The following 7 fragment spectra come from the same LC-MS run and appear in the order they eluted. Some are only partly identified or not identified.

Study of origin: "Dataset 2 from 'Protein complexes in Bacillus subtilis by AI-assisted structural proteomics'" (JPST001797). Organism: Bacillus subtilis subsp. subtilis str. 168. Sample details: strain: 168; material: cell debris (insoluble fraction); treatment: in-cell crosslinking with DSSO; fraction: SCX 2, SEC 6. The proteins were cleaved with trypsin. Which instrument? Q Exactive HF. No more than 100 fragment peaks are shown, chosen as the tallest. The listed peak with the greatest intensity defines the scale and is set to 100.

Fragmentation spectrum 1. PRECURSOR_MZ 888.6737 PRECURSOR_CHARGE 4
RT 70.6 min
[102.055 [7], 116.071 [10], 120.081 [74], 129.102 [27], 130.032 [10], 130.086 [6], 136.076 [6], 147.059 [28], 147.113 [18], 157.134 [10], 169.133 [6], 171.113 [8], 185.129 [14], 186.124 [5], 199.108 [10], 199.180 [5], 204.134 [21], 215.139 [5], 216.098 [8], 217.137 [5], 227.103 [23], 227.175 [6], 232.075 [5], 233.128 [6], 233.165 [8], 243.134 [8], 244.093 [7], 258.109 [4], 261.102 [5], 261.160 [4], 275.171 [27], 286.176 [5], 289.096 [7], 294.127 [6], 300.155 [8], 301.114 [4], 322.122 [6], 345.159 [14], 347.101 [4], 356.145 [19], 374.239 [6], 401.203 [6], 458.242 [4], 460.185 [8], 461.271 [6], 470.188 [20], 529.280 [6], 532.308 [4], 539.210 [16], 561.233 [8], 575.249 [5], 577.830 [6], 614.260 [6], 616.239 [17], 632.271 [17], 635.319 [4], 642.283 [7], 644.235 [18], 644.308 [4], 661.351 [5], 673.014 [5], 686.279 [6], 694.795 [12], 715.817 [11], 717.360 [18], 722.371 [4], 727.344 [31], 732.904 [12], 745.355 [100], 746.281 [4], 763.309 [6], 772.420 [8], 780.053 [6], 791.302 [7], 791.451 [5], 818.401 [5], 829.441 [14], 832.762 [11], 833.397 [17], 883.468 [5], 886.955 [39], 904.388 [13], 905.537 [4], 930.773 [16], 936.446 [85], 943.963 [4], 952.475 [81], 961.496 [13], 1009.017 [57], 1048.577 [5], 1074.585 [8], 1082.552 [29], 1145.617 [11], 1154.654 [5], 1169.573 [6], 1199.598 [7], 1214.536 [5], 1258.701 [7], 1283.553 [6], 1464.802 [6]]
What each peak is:
147.113	y1+ +K
204.134	y2+ +G
275.171	y3+ +A
374.239	y4+ +V
461.271	y5+ +S
532.308	y6+ +A
661.351	y7+ +E
833.397	y9+ +GD
961.496	y10+ +K
1074.585	y11+ +L
1145.617	y12+ +A
1258.701	y13+ +L
772.420	y16++ +GEV
829.441	y17++ +N
886.955	y18++ +D
952.475	y19++ +M
635.319	y19+++
1009.017	y20++ +I
673.014	y20+++
1082.552	y21++ +F
1169.573	y22++ +C[+71.0371]
780.053	y22+++
936.446	y26+++
185.129	b2+ +LA
286.176	b3+ +T
401.203	b4+ +D
575.249	b5+ +C[+71.0371]
632.271	b6+ +G
745.355	b7+ +I
1214.536	b11+
129.102	y1-H2O+
130.086	y1-NH3+
186.124	y2-H2O+
529.280	y11-NH3++
943.963	y19-NH3++
614.260	b6-H2O+
727.344	b7-H2O+
157.134	a2+
717.360	a7+
171.113	int GI
199.108	int PE-CO
216.098	int EN-CO
227.103	int PE
232.075	int C[+71.0371]G
233.165	int FI-CO
244.093	int EN
261.102	int NC[+71.0371]-CO
261.160	int FI
289.096	int NC[+71.0371]
294.127	int C[+71.0371]F-CO
301.114	int NGE
322.122	int C[+71.0371]F
345.159	int C[+71.0371]GI
347.101	int DC[+71.0371]G
356.145	int PEE
460.185	int DC[+71.0371]GI
470.188	int PEEN
644.235	int PEENC[+71.0371]
791.302	int PEENC[+71.0371]F
102.055	Imm-E
120.081	Imm-F
Candidates, best first:
- LATDC[+71.0371]GIPEENC[+71.0371]FIMDNGEVLALKGDEASVAGK [high]

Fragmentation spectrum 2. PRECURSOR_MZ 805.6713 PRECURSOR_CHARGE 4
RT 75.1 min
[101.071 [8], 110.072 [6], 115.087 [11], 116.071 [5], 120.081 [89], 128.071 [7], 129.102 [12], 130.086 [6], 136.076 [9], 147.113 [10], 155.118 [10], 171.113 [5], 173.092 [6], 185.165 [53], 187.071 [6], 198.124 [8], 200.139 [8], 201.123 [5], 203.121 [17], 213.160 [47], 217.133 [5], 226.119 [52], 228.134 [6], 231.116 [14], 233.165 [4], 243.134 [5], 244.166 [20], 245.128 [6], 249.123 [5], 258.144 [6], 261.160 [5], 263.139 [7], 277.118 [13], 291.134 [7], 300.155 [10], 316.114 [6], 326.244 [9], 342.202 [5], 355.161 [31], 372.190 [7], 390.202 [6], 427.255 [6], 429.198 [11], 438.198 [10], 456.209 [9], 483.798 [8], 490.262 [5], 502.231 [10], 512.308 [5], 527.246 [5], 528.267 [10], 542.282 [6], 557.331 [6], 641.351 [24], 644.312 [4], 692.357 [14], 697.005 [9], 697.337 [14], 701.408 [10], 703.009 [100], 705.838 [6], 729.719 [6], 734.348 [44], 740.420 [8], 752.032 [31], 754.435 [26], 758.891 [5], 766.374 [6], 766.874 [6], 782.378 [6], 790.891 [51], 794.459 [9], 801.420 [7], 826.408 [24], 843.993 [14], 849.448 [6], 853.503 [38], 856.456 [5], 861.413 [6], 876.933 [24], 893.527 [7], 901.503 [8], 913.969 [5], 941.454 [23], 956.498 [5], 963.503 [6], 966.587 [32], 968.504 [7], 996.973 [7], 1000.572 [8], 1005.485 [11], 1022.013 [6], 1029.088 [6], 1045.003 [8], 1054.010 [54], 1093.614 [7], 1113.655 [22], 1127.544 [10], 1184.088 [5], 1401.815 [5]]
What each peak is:
147.113	y1+ +K
490.262	y4+ +TNQ
692.357	y6+ +TT
968.504	y8+ +YI
705.838	y12++
734.348	y13++ +G
790.891	y14++ +I
826.408	y15++ +A
876.933	y16++ +T
941.454	y17++ +E
1005.485	y18++ +Q
1054.010	y19++ +P
703.009	y19+++
1127.544	y20++ +F
752.032	y20+++
1184.088	y21++ +I
213.160	b2+ +LV
326.244	b3+ +L
512.308	b5+ +GE
641.351	b6+ +E
754.435	b7+ +L
853.503	b8+ +V
966.587	b9+ +I
1113.655	b10+ +F
129.102	y1-H2O+
130.086	y1-NH3+
258.144	y2-NH3+
372.190	y3-NH3+
758.891	y14-CH4SO++
782.378	y14-NH3++
996.973	y18-NH3++
1022.013	y19-CH4SO++
1045.003	y19-H2O++
185.165	a2+
801.420	precursor-NH3++++
171.113	int LG
173.092	int TA
187.071	int GE
198.124	int PQ-CO
217.133	int FP-CO
226.119	int PQ
233.165	int IF-CO
243.134	int EL
245.128	int FP
261.160	int IF
300.155	int LGE
316.114	int GEE
342.202	int ELV
355.161	int PQE
429.198	int LGEE
456.209	int PQET
502.231	int FPQE
527.246	int PQETA
101.071	Imm-Q
110.072	Imm-H
120.081	Imm-F
136.076	Imm-Y
Candidates, best first:
- LVLGEELVIFPQETAIGSM[Oxidation]AHYITTTNQK [very high]

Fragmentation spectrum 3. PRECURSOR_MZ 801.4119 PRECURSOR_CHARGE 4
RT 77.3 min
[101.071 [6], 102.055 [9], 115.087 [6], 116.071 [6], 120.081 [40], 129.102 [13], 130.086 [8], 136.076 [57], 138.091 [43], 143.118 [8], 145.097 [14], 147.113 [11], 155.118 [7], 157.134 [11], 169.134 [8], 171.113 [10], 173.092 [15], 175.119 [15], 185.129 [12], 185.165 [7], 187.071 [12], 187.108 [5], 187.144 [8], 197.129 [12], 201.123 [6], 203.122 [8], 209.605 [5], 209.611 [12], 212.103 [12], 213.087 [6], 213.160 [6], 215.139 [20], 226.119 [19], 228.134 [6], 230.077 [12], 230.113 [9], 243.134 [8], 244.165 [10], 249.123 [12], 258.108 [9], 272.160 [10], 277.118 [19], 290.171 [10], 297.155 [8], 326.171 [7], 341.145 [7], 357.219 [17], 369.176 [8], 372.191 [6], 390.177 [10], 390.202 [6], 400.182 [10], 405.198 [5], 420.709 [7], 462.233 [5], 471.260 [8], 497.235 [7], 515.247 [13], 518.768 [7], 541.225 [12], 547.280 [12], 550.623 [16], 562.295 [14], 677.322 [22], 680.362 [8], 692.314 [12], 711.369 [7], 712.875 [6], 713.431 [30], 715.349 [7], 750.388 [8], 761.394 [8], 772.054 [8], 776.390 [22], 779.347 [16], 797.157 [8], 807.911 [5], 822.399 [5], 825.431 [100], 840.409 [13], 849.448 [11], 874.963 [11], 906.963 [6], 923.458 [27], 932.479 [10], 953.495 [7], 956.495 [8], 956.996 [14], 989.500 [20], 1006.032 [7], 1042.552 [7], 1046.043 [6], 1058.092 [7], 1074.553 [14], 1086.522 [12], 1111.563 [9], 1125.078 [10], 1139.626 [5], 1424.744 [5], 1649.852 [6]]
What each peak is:
175.119	y1+ +R
713.431	y6+
357.219	y6++
1042.552	y9+ +DDV
243.134	b2+ +LE
750.388	b13++
215.139	a2+
797.157	precursor-NH3++++
101.071	Imm-Q
102.055	Imm-E
136.076	Imm-Y
Candidates, best first:
- LEQYDVIIHTTSVGMYPNVDDVPLSLQR [low]

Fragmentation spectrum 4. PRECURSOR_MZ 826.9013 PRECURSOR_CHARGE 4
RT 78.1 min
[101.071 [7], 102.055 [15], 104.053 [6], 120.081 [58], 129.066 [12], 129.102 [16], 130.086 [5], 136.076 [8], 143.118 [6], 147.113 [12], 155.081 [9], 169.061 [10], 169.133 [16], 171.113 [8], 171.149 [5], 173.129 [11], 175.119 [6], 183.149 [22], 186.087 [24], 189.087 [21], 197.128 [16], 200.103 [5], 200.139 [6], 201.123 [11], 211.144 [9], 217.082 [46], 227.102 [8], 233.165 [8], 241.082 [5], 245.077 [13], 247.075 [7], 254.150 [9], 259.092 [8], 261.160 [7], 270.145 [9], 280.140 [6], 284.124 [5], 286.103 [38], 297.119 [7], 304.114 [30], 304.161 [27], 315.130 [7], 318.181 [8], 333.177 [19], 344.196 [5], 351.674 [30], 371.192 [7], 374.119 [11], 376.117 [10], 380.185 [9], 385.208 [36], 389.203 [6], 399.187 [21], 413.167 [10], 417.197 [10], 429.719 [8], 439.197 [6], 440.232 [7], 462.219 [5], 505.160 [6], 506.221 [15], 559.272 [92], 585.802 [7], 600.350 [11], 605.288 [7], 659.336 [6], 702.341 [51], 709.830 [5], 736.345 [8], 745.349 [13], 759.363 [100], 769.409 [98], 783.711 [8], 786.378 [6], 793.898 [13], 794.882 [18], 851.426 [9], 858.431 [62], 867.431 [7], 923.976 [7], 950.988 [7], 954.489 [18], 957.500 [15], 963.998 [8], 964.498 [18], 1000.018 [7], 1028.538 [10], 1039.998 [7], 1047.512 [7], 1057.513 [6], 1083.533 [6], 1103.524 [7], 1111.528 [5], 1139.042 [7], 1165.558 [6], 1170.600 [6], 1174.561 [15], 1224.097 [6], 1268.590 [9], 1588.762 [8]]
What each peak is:
147.113	y1+ +K
333.177	y3+ +GE
462.219	y4+ +E
559.272	y5+ +P
280.140	y5++
769.409	y7+ +PL
385.208	y7++
954.489	y9+ +GQ
1083.533	y10+ +E
217.082	b2+ +SE
304.114	b3+ +S
417.197	b4+ +L
793.898	b15++
867.431	b16++ +F
923.976	b17++ +I
1111.528	b20++ +MDE
1268.590	b23++ +EGQ
129.102	y1-H2O+
130.086	y1-NH3+
440.232	y8-H2O++
286.103	b3-H2O+
399.187	b4-H2O+
858.431	b16-H2O++
189.087	a2+
389.203	a4+
169.133	int PV-CO
173.129	int SL-CO
183.149	int LP-CO
186.087	int GQ
197.128	int PV
200.139	int AK
201.123	int SL
211.144	int LP
227.102	int PE
233.165	int IF-CO
241.082	int EE-H2O
245.077	int DE
247.075	int DM
254.150	int PVG
259.092	int EE
261.160	int IF
284.124	int PEG
297.119	int EGQ-H2O
315.130	int EGQ
374.119	int DEE
376.117	int MDE
413.167	int PEGE
505.160	int MDEE
600.350	int PVGFAK
101.071	Imm-Q
102.055	Imm-E
104.053	Imm-M
120.081	Imm-F
Candidates, best first:
- SESLPVGFAKPDMNIFIMDEEGQPLPEGEK [high]

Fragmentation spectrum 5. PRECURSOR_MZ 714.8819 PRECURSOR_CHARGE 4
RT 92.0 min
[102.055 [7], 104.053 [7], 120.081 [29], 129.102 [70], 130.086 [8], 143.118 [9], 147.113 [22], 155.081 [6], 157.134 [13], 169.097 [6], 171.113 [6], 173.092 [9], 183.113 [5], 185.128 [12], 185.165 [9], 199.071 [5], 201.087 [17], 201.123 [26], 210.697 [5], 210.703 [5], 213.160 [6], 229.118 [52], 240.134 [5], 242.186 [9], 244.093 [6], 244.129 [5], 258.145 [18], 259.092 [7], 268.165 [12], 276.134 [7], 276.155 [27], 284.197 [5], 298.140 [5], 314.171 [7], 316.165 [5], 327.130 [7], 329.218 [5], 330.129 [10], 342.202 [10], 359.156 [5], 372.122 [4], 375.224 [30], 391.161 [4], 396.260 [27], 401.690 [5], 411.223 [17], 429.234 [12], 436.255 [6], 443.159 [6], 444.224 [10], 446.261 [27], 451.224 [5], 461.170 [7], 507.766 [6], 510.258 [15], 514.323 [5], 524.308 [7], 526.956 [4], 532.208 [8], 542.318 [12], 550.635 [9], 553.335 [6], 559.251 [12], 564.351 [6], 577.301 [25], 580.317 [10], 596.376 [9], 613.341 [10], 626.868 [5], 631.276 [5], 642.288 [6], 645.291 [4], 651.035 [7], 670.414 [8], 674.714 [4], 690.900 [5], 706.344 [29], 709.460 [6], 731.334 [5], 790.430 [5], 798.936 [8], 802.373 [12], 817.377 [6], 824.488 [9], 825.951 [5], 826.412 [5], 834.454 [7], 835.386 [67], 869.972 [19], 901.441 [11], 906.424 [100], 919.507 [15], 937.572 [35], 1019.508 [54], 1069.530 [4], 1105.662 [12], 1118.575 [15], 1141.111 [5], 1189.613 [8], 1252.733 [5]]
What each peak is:
147.113	y1+ +K
276.155	y2+ +E
375.224	y3+ +V
446.261	y4+ +A
577.301	y5+ +M
706.344	y6+ +E
835.386	y7+ +E
906.424	y8+ +A
1019.508	y9+ +L
510.258	y9++
1118.575	y10+ +V
1189.613	y11+ +A
229.118	b2+ +ID
342.202	b3+ +L
429.234	b4+ +S
542.318	b5+ +L
670.414	b6+ +K
824.488	b8+ +PG
937.572	b9+ +L
1105.662	b11+ +PA
553.335	b11++
1252.733	b12+ +F
626.868	b12++
690.900	b13++ +Q
798.936	b15++ +DT
834.454	b16++ +A
869.972	b17++ +A
919.507	b18++ +V
129.102	y1-H2O+
130.086	y1-NH3+
258.145	y2-H2O+
817.377	y7-H2O+
411.223	b4-H2O+
524.308	b5-H2O+
790.430	b15-NH3++
201.123	a2+
514.323	a5+
143.118	int GL-CO
155.081	int PG
157.134	int LA-CO
169.097	int PA
171.113	int GL
173.092	int TA
185.128	int LA
185.165	int VL-CO
201.087	int AE
213.160	int VL
242.186	int LK
244.093	int QD
244.129	int TAA
259.092	int EE
268.165	int PGL
276.134	int FQ
284.197	int AVL
314.171	int LAE
316.165	int PAF
329.218	int SLK
330.129	int AEE
359.156	int DTAA
391.161	int FQD
396.260	int LKPG
436.255	int PGLPA
444.224	int PAFQ
461.170	int AEEM
559.251	int PAFQD
102.055	Imm-E
104.053	Imm-M
120.081	Imm-F
Candidates, best first:
- IDLSLKPGLPAFQDTAAVLAEEMAVEK [very high]

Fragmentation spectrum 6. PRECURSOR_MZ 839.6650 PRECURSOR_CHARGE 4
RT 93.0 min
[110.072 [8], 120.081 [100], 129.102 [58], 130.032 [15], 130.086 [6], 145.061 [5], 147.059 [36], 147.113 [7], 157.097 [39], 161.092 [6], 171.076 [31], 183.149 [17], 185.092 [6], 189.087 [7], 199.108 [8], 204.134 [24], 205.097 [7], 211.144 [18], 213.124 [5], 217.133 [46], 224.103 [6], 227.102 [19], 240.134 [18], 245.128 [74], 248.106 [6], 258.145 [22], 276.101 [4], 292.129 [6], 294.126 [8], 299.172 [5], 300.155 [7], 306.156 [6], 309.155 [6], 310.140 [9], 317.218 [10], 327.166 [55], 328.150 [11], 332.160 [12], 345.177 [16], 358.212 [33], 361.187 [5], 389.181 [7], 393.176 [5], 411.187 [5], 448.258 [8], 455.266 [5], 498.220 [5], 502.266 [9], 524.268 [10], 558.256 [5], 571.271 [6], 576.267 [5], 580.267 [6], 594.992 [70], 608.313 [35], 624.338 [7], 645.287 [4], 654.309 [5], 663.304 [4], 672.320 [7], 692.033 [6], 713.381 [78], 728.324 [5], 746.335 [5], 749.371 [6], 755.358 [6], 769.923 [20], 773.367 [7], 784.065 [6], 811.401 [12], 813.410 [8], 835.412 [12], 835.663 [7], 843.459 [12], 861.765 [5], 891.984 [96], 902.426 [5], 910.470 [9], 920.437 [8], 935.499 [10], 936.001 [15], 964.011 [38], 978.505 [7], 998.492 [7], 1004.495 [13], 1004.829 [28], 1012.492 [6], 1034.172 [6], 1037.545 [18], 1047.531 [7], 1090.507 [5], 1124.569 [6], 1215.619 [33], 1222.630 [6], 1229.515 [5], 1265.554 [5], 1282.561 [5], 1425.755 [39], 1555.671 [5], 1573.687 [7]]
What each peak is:
147.113	y1+ +K
204.134	y2+ +G
317.218	y3+ +L
448.258	y4+ +M
811.401	y7+ +YAE
910.470	y8+ +V
1047.531	y9+ +H
524.268	y9++
1215.619	y11+ +PA
608.313	y11++
1425.755	y13+ +PL
713.381	y13++
769.923	y14++ +L
843.459	y15++ +F
891.984	y16++ +P
594.992	y16+++
935.499	y17++ +S
964.011	y18++ +G
1037.545	y19++ +F
692.033	y19+++
1124.569	y20++ +C[+71.0371]
861.765	y23+++ +FST
1004.495	y27+++
157.097	b2+ +GV
258.145	b3+ +T
345.177	b4+ +S
571.271	b6+ +PE
672.320	b7+ +T
773.367	b8+ +T
920.437	b9+ +F
1282.561	b12+ +STC[+71.0371]
1573.687	b15+ +FGS
130.086	y1-NH3+
240.134	b3-H2O+
327.166	b4-H2O+
654.309	b7-H2O+
755.358	b8-H2O+
902.426	b9-H2O+
1090.507	b11-H2O+
1555.671	b15-H2O+
129.102	a2+
835.412	precursor-NH3++++
145.061	int GS
161.092	int TS-CO
171.076	int TS-H2O
183.149	int LP-CO
185.092	int SP
189.087	int TS
199.108	int PE-CO
205.097	int FG
211.144	int LP
217.133	int PF-CO
227.102	int PE
245.128	int PF
248.106	int TC[+71.0371]-CO
276.101	int TC[+71.0371]
292.129	int FGS
306.156	int PAH
310.140	int PET-H2O
328.150	int PET
332.160	int SPF
358.212	int PFL
389.181	int FGSP
455.266	int PFLP
576.267	int PETTF
110.072	Imm-H
120.081	Imm-F
835.663	precursor-NH3++++ iso1
936.001	y17++ iso1
1004.829	y27+++ iso1
Candidates, best first:
- GVTSPETTFSTC[+71.0371]FGSPFLPLPAHVYAEMLGK [high]

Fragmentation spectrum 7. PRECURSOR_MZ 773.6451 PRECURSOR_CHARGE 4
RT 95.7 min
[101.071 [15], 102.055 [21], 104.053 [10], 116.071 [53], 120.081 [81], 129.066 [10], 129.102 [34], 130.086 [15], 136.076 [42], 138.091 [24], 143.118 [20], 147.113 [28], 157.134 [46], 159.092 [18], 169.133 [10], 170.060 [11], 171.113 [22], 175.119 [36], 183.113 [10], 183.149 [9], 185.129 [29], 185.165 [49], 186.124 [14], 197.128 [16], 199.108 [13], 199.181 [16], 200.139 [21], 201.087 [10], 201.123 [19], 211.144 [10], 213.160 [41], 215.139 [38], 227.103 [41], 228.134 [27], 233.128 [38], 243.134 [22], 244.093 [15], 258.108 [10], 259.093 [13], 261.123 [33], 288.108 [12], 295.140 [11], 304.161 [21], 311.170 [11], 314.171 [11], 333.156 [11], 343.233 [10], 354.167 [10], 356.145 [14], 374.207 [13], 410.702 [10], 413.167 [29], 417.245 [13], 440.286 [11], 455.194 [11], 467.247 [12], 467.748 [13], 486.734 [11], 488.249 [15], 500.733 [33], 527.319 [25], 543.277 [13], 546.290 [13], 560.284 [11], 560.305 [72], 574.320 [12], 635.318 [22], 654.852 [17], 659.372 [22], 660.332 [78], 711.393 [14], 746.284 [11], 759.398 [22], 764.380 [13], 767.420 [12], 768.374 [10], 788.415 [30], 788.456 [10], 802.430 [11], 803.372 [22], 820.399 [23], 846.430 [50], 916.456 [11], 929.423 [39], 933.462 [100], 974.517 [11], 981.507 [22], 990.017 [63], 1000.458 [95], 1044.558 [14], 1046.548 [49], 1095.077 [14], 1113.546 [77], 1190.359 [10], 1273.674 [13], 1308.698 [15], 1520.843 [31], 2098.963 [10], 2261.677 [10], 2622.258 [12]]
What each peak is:
175.119	y1+ +R
304.161	y2+ +E
417.245	y3+ +L
546.290	y4+ +E
660.332	y5+ +N
759.398	y6+ +V
846.430	y7+ +S
933.462	y8+ +S
1046.548	y9+ +L
1273.674	y11+ +NL
990.017	y17++
185.129	b2+ +AI
314.171	b3+ +E
929.423	b8+
1000.458	b9+ +A
500.733	b9++
1113.546	b10+ +I
981.507	y17-NH3++
157.134	a2+
333.156	int NFA
374.207	int IPY
488.249	int PYIN
635.318	int PYINF
102.055	Imm-E
120.081	Imm-F
136.076	Imm-Y
Candidates, best first:
- AIEENKEDAIPYINFANLLSSVNELER [very high]